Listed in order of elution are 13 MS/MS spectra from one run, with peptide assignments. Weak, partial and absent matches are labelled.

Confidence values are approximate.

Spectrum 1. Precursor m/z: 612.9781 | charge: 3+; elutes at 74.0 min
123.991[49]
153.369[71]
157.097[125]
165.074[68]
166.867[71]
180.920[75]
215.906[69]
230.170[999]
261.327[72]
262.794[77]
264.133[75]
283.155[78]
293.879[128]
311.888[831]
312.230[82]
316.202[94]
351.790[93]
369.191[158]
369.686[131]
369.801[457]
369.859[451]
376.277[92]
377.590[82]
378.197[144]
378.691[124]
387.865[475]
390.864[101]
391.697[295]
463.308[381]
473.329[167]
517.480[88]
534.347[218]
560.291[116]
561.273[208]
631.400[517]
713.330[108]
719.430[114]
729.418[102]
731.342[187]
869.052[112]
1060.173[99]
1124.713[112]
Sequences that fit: {"[+229.1629]-QSDTS[+79.9663]PPPSPASK[+229.1629]": "about even", "[+229.1629]-QSDT[+79.9663]SPPPSPASK[+229.1629]": "less likely", "[+229.1629]-QSDTSPPPS[+79.9663]PASK[+229.1629]": "less likely"}
The doubt is over which residue is modified.
Identified fragments for the leading candidate: cleaved tag (230.17) | y4 (631.40) | y2 (463.31) | y3 (534.35) | y12-H2O++ (731.34) | b3 (560.29) | y4++ (316.20) | y1 (376.28)

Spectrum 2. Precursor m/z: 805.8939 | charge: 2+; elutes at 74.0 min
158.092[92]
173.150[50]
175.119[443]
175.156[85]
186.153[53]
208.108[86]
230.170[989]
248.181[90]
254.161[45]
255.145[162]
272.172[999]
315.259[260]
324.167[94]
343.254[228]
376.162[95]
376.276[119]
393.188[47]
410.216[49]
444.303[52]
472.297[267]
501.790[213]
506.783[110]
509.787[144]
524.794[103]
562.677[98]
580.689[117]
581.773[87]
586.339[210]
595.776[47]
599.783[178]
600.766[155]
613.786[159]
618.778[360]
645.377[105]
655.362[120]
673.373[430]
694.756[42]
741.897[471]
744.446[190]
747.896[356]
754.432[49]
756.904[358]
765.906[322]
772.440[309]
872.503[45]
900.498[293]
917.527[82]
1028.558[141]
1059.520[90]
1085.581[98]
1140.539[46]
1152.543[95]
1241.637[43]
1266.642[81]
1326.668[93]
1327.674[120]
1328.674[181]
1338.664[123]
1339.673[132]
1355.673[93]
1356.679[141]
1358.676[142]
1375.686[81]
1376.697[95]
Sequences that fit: {"[+229.1629]-LENSVQQGSS[+79.9663]PR": "highly likely"}
Identified fragments: y2 (272.17) | cleaved tag (230.17) | y1 (175.12) | b4 (673.37) | parent-H3PO4++ (756.90) | b5 (772.44) | b6 (900.50) | b2 (472.30) | a1 (315.26) | b1 (343.25) | b3 (586.34) | a5 (744.45) | y2-NH3 (255.15) | b7 (1028.56) | b4-H2O (655.36) | a4 (645.38) | b8 (1085.58) | y1-NH3 (158.09) | a2 (444.30) | b5-H2O (754.43) | y2-H2O (254.16) | a6 (872.50) | b10-H3PO4 (1241.64)

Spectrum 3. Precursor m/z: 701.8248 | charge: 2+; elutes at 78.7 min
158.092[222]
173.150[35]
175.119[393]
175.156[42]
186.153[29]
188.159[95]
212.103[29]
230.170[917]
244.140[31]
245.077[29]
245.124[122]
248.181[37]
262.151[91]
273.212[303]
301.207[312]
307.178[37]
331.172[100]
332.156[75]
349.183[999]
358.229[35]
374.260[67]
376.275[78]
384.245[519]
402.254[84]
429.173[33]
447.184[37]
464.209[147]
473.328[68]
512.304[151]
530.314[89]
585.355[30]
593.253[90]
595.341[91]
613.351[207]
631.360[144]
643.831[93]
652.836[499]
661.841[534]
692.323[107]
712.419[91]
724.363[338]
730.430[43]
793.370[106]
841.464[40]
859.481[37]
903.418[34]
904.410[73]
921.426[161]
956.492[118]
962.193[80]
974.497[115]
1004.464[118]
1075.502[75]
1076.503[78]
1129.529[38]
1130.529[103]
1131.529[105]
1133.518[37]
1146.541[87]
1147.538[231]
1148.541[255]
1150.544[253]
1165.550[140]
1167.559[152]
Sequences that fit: {"[+229.1629]-AT[+79.9663]QTVEDSSR": "highly likely"}
Identified fragments: y3 (349.18) | cleaved tag (230.17) | b2-H3PO4 (384.25) | parent-H3PO4++ (652.84) | y1 (175.12) | b1 (301.21) | a1 (273.21) | y1-NH3 (158.09) | b4-H3PO4 (613.35) | y8 (921.43) | b3-H3PO4 (512.30) | y4 (464.21) | y2-NH3 (245.12) | y9-H3PO4 (1004.46) | b7-H3PO4 (956.49) | y6 (692.32) | y7 (793.37) | y3-H2O (331.17) | y2 (262.15) | b5-H3PO4 (712.42) | y5 (593.25) | y3-NH3 (332.16) | b6-H3PO4 (841.46) | y4-NH3 (447.18) | y8-H2O (903.42) | y2-H2O (244.14) | internal ED (245.08)

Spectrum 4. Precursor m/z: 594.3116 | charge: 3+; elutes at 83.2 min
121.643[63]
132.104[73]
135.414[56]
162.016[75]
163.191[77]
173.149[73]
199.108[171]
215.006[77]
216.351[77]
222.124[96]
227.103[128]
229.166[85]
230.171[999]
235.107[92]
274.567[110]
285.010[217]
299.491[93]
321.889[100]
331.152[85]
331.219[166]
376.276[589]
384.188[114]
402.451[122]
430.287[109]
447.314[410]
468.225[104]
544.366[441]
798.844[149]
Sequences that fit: {"[+229.1629]-TVTS[+79.9663]PDPETPAK[+229.1629]": "more likely than not", "[+229.1629]-TVT[+79.9663]SPDPETPAK[+229.1629]": "less likely", "[+229.1629]-TVTSPDPET[+79.9663]PAK[+229.1629]": "less likely"}
The doubt is over which residue is modified.
Identified fragments for the leading candidate: cleaved tag (230.17) | y1 (376.28) | y3 (544.37) | y2 (447.31) | b1 (331.22) | b2 (430.29)

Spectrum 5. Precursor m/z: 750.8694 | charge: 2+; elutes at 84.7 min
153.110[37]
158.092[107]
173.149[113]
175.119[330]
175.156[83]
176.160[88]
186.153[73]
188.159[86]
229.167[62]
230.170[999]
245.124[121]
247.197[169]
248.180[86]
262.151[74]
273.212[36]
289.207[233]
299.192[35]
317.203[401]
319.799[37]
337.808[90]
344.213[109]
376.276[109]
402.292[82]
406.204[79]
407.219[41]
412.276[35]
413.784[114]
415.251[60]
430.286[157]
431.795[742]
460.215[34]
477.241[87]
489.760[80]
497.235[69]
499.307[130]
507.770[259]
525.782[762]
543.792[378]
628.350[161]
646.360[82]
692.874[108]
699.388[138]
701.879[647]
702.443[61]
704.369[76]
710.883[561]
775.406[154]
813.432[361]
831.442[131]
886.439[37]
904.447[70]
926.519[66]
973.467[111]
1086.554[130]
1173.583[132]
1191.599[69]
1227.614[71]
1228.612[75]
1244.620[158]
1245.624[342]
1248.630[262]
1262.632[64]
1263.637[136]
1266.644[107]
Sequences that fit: {"[+229.1629]-SIS[+79.9663]EANIAGSSR": "almost certain"}
Identified fragments: cleaved tag (230.17) | parent-H3PO4++ (701.88) | b1 (317.20) | b6-H3PO4 (813.43) | y1 (175.12) | a1 (289.21) | b4-H3PO4 (628.35) | b2 (430.29) | y8 (775.41) | b5-H3PO4 (699.39) | y11-H3PO4 (1086.55) | b3-H3PO4 (499.31) | y2-NH3 (245.12) | y10-H3PO4 (973.47) | y1-NH3 (158.09) | y5 (477.24) | a2 (402.29) | y4 (406.20) | y7 (704.37) | y2 (262.15) | y9 (904.45) | b7-H3PO4 (926.52) | y9-H2O (886.44) | b2-H2O (412.28) | y5-NH3 (460.22)

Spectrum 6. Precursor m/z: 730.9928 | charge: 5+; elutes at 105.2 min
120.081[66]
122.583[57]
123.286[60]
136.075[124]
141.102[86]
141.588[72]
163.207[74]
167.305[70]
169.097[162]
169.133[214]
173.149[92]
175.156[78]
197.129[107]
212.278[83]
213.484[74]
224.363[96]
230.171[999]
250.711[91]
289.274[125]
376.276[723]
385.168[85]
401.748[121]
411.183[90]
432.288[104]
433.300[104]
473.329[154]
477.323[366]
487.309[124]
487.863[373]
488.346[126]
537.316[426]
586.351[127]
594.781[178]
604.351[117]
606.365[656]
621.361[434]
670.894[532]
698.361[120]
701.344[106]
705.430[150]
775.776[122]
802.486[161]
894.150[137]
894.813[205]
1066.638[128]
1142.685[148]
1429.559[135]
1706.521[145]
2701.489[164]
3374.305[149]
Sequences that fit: {"[+229.1629]-VEEEK[+229.1629]PAVPAAEEEK[+229.1629]SS[+79.9663]EAAPVETK[+229.1629]": "about even", "[+229.1629]-VEEEK[+229.1629]PAVPAAEEEK[+229.1629]S[+79.9663]SEAAPVETK[+229.1629]": "about even"}
The doubt is over which residue is modified.
Identified fragments for the leading candidate: cleaved tag (230.17) | y1 (376.28) | y3 (606.37) | b8++ (670.89) | b7++ (621.36) | b5++ (537.32) | y2 (477.32) | y5 (802.49) | y4 (705.43) | y5++ (401.75) | b4-H2O (698.36)

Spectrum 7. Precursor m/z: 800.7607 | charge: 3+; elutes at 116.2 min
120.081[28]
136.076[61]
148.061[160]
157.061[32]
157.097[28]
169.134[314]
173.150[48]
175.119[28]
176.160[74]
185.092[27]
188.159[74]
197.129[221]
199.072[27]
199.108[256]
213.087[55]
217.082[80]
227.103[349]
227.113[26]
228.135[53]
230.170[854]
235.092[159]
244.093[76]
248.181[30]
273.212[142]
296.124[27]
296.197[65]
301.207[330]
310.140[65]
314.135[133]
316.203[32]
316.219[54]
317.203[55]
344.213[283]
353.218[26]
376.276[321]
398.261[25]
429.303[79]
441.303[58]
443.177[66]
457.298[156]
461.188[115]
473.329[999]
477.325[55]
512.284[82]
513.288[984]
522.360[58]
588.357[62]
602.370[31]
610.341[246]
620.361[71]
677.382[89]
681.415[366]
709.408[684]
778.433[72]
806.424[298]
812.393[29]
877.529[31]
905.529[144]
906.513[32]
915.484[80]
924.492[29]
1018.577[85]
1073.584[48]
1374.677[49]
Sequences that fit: {"[+229.1629]-NLYGEVIGTRT[+79.9663]EAVDPK[+229.1629]": "about even", "[+229.1629]-NLYGEVIGT[+79.9663]RTEAVDPK[+229.1629]": "less likely"}
The doubt is over which residue is modified.
Identified fragments for the leading candidate: y2 (473.33) | cleaved tag (230.17) | y1 (376.28) | b5 (806.42) | b1 (344.21) | b2 (457.30) | b4 (677.38) | b7 (1018.58) | b15-H3PO4++ (915.48) | a2 (429.30) | a5 (778.43) | b3 (620.36) | y3 (588.36) | imm. Y (136.08) | a1 (316.22)

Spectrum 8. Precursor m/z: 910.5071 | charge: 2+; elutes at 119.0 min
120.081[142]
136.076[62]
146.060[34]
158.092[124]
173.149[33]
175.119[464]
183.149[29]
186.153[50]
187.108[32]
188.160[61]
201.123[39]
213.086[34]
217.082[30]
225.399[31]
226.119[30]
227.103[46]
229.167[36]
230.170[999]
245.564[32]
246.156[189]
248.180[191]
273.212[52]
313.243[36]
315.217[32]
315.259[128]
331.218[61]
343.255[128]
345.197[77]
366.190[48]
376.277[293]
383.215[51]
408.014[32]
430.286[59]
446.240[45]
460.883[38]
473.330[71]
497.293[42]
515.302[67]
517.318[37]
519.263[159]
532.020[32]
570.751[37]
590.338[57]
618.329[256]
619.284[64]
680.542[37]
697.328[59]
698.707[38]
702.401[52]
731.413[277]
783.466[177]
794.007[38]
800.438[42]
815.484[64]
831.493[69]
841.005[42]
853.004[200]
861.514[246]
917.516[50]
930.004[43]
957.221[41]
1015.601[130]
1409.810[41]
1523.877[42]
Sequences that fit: {"[+229.1629]-LSSQGLLSPIPS[+79.9663]RR": "highly likely", "[+229.1629]-LSSQGLLS[+79.9663]PIPSRR": "less likely"}
The doubt is over which residue is modified.
Identified fragments for the leading candidate: cleaved tag (230.17) | y1 (175.12) | parent-H3PO4++ (861.51) | b8 (1015.60) | b1 (343.26) | a1 (315.26) | y1-NH3 (158.09) | b6 (815.48) | y2 (331.22) | b2 (430.29) | b5 (702.40) | y4-H3PO4 (497.29) | b3 (517.32)

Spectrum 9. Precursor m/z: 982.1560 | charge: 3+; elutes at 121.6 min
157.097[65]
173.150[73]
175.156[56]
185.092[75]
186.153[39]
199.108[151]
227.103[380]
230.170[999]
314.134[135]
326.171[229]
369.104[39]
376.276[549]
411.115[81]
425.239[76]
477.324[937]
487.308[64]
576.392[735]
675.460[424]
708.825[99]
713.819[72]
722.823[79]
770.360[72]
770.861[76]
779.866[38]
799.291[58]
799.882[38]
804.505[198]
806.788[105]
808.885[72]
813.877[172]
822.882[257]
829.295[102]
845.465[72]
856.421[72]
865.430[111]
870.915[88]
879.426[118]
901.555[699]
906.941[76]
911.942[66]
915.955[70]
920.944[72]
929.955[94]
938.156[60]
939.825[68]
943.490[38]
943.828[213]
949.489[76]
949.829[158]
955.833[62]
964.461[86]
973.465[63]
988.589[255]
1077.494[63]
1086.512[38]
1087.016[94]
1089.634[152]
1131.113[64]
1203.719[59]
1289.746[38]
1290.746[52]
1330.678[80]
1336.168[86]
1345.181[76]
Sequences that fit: {"[+42.0106]-S[+79.9663]SDDERDEK[+229.1629]ELSLTSPEVVTK[+229.1629]": "about even", "[+42.0106]-SS[+79.9663]DDERDEK[+229.1629]ELSLTSPEVVTK[+229.1629]": "less likely"}
The doubt is over which residue is modified.
Identified fragments for the leading candidate: cleaved tag (230.17) | y2 (477.32) | y3 (576.39) | y6 (901.56) | y1 (376.28) | y4 (675.46) | internal PE (227.10) | b12-H3PO4++ (822.88) | y7 (988.59) | internal PEV (326.17) | y5 (804.51) | parent-H3PO4+++ M+1 (949.83) | y8 (1089.63) | internal PE-CO (199.11) | internal SPE (314.13) | b13-H3PO4++ (879.43) | b7-H3PO4 (829.30) | b14-H3PO4++ (929.96) | b17-H3PO4++ M+1 (1087.02) | b10-H3PO4++ (722.82) | internal PEVV (425.24) | parent-H3PO4+++ (949.49) | internal SP (185.09) | internal SP-CO (157.10) | internal EK[+229.1629] (487.31) | b15-H3PO4++ (973.47) | y10 M+1 (1290.75) | b17-H3PO4++ (1086.51) | y10 (1289.75)

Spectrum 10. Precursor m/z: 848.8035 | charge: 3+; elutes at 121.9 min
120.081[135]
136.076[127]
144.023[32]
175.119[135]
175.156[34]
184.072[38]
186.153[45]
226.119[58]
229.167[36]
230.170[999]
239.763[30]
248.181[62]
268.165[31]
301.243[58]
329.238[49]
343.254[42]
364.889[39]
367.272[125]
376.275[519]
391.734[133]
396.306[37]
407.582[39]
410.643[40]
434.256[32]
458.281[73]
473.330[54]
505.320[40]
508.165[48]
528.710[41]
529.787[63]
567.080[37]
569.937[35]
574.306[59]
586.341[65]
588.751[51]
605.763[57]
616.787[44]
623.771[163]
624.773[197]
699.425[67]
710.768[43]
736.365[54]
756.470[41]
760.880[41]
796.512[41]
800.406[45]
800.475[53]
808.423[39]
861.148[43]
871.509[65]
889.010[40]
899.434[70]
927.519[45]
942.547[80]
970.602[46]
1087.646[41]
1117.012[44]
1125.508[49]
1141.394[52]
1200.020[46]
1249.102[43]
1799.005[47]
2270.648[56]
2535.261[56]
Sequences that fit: {"[+229.1629]-VEQITAALQTGTSS[+79.9663]DK[+229.1629]K[+229.1629]": "less likely", "[+229.1629]-VEQITAALQTGTS[+79.9663]SDK[+229.1629]K[+229.1629]": "less likely", "[+229.1629]-VEQITAALQTGT[+79.9663]SSDK[+229.1629]K[+229.1629]": "less likely", "[+229.1629]-VEQITAALQT[+79.9663]GTSSDK[+229.1629]K[+229.1629]": "less likely"}
The doubt is over which residue is modified.
Identified fragments for the leading candidate: cleaved tag (230.17) | y1 (376.28) | y2++ (367.27) | b7 (942.55) | b2 (458.28) | b4 (699.43) | b3 (586.34) | b6 (871.51) | a1 (301.24) | b5 (800.48) | b1 (329.24)

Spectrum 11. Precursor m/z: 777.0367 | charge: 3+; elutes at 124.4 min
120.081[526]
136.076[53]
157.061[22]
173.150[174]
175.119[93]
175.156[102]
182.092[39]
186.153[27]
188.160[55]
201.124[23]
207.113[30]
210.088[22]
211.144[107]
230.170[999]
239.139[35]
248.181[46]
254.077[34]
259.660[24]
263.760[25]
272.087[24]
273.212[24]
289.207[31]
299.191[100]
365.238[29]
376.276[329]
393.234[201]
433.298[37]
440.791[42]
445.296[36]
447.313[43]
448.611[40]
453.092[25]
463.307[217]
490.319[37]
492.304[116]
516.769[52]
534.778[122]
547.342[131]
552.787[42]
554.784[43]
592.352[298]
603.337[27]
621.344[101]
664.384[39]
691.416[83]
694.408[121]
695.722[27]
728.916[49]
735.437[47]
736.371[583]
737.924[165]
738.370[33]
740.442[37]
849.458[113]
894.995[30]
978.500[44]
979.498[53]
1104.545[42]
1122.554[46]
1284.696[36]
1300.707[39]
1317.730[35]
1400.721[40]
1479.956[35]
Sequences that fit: {"[+229.1629]-YVEDLESGFS[+79.9663]SDVESK[+229.1629]": "about even", "[+229.1629]-YVEDLESGFSS[+79.9663]DVESK[+229.1629]": "about even"}
The doubt is over which residue is modified.
Identified fragments for the leading candidate: cleaved tag (230.17) | b4 (736.37) | imm. F (120.08) | y1 (376.28) | y3 (592.35) | y2 (463.31) | b1 (393.23) | b2 (492.30) | b5 (849.46) | b3 (621.34) | y4 (691.42) | imm. Y (136.08) | b6 M+1 (979.50) | b8 (1122.55) | b6 (978.50) | b8-H2O (1104.55) | y2-H2O (445.30) | a1 (365.24) | b3-H2O (603.34)

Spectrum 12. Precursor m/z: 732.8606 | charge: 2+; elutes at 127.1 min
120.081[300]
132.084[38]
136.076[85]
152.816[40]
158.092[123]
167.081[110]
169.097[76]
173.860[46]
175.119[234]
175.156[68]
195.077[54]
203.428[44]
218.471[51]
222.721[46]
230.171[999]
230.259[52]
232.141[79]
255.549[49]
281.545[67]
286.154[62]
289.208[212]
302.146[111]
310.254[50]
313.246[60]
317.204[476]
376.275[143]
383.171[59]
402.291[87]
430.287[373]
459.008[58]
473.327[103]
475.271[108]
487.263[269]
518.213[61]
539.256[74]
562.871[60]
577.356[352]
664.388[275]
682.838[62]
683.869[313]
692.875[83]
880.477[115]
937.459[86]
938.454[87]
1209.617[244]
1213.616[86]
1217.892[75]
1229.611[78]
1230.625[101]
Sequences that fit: {"[+229.1629]-SIFSFS[+79.9663]PASGR": "almost certain"}
Identified fragments: cleaved tag (230.17) | b1 (317.20) | b2 (430.29) | b3 (577.36) | parent-H3PO4++ (683.87) | imm. F (120.08) | b4 (664.39) | y5 (487.26) | y1 (175.12) | a1 (289.21) | y1-NH3 (158.09) | b6-H3PO4 (880.48) | y3-NH3 (302.15) | a2 (402.29) | y9-H3PO4 M+1 (938.45) | y9-H3PO4 (937.46) | y2 (232.14) | internal PA (169.10)

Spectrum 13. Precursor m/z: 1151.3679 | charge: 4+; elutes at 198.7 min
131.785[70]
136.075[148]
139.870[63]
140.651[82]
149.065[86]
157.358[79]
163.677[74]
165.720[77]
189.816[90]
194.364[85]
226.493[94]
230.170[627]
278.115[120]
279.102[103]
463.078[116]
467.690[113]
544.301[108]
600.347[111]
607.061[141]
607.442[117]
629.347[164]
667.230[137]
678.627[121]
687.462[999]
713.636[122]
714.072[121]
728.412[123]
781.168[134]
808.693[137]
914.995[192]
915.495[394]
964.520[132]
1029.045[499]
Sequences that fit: {"[+229.1629]-AQEAVVNGRPFSETLVEVLYNINEQLQTDDVDVPLTK[+229.1629]": "about even"}
Identified fragments: y4 (687.46) | cleaved tag (230.17) | b17++ (1029.05) | y14++ (915.50) | b15++ (915.00) | b4 (629.35) | imm. Y (136.08) | b16++ (964.52) | b5 (728.41) | internal YN (278.12)

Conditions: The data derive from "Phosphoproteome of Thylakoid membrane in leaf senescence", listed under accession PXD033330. The analysed material came from Arabidopsis thaliana. Conditions of this sample: material: leaf thylakoid membrane; extract: phosphopeptides (Fe3+-NTA IMAC enrichment); fraction: 03. Proteins were digested with trypsin. Measurements were performed with Q Exactive as the instrument.